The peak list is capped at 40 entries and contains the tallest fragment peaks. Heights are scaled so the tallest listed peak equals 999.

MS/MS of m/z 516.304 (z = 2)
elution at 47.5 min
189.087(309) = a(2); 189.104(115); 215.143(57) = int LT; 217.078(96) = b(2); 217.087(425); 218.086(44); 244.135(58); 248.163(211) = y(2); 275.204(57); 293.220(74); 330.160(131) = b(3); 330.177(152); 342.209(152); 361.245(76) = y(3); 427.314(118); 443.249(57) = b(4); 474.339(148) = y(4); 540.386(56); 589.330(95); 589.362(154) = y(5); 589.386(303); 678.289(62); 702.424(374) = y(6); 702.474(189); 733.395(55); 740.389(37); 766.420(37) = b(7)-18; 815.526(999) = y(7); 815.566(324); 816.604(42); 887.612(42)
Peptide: SELLDLLTK
Conf.: secure, 99%
PTMs: none; Explained intensity: 52%; Cleavages seen: 6 of 8; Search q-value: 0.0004; Precursor neutral mass: 1030.593 Da; Residues whose order the peaks leave open: S1-E2, T8-K9

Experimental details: Species in the dataset: Arabidopsis thaliana and Zea mays. Digest: trypsin. Analysis was carried out on TripleTOF 5600.